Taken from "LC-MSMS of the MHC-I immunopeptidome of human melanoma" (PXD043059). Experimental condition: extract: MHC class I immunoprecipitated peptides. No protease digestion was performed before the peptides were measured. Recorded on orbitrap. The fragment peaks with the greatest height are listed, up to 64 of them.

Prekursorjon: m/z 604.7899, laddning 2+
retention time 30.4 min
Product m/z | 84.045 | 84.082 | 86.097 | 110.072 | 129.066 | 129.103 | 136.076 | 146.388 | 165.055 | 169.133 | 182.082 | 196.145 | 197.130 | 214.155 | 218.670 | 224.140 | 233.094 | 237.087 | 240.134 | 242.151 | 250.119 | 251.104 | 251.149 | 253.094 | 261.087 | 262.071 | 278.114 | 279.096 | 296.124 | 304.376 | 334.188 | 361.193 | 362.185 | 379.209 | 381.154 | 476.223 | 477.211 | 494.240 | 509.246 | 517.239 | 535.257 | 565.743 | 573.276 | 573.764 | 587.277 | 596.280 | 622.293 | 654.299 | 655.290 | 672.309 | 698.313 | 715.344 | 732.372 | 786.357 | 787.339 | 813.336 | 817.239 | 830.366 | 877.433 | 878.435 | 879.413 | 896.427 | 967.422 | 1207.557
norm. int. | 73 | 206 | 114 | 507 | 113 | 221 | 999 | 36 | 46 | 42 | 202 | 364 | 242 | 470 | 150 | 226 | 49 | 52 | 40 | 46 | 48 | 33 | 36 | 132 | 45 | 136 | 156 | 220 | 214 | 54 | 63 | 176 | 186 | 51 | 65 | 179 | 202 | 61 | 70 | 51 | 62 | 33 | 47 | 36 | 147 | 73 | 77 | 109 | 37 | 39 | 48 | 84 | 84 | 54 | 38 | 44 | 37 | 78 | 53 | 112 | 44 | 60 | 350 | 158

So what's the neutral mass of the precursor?
Using (m/z − 1.00728) × 2, the mass is 1207.565 Da.

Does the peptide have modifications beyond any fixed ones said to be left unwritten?
Modifications to report: none.

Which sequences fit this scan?
QIHDQKYNY
Confidence: confident
Other candidates: nothing close

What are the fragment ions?
imm Q-NH3 84.045, imm K-NH3 84.082, imm L/I 86.097, imm H 110.072, imm Y 136.076, y1 182.082, a2 214.155, b2-H2O 224.140, b2 242.151, int IH 251.149, int HD 253.094, y2-H2O 278.114, y2-NH3 279.096, y2 296.124, b3-H2O 361.193, b3-NH3 362.185, b3 379.209, int HDQ 381.154, b4-H2O 476.223, b4-NH3 477.211, b4 494.240, int HDQK 509.246, y4 587.277, precursor-NH3++ 596.280, b5 622.293, y5-NH3 698.313, y5 715.344, b6-H2O 732.372, y6-NH3 813.336, y6 830.366, b7-NH3 896.427, y7 967.422

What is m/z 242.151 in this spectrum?
The peak at m/z 242.151 belongs to b2, i.e. the first 2 residues (QI), charge 1+.

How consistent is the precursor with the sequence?
We calculate m/z 604.7884, so the error is +2.5 ppm.

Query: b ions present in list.
b2, b3, b4 and b5.